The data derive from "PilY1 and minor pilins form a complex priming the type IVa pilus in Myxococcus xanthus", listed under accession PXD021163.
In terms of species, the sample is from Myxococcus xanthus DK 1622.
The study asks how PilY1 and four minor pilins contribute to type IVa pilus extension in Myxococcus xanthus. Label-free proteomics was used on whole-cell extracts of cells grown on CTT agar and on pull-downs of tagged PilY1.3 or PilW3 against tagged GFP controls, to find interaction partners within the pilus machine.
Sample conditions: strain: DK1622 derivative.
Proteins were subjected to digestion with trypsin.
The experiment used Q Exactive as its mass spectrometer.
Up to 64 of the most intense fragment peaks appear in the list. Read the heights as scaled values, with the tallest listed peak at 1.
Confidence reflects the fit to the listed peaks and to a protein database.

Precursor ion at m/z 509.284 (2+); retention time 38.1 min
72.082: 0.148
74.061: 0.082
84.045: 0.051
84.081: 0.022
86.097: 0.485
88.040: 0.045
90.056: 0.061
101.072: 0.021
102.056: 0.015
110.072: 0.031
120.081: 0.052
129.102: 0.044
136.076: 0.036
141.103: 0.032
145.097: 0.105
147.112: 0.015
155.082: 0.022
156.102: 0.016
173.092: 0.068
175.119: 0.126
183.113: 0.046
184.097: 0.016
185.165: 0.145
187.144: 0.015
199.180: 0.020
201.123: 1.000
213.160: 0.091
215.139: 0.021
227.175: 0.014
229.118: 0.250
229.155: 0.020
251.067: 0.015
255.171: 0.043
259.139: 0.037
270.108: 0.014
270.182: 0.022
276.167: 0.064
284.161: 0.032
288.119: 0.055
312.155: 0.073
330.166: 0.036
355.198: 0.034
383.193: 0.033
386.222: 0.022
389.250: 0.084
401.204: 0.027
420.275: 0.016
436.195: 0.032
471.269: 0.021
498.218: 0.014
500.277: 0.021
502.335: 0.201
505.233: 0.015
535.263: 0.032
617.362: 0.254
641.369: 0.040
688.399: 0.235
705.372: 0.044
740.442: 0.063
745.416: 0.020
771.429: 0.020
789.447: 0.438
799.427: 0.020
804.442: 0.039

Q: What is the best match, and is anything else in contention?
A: DLTADLITR
Probability: 0.99
Other candidates: none found

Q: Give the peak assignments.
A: a2 (201.123), imm. L/I (86.097), y7 (789.447), y5 (617.362), b2 (229.118), y6 (688.399), y4 (502.335), y1 (175.119), internal TA-CO (145.097), y3 (389.250), imm. T (74.061), b3-H2O (312.155), internal TA (173.092), y2 (276.167), internal TAD (288.119), a1 (88.040), y2-NH3 (259.139), b3 (330.166), b4-H2O (383.193), b4 (401.204), y7-H2O(2+) (386.222), internal TA-H2O (155.082), prec-H2O(2+) (500.277), internal LT (215.139), y7-H2O (771.429), internal LI-CO (199.180), internal LT-CO (187.144), internal TAD-H2O (270.108), internal LI (227.175), b5-H2O (498.218)

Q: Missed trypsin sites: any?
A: It has none.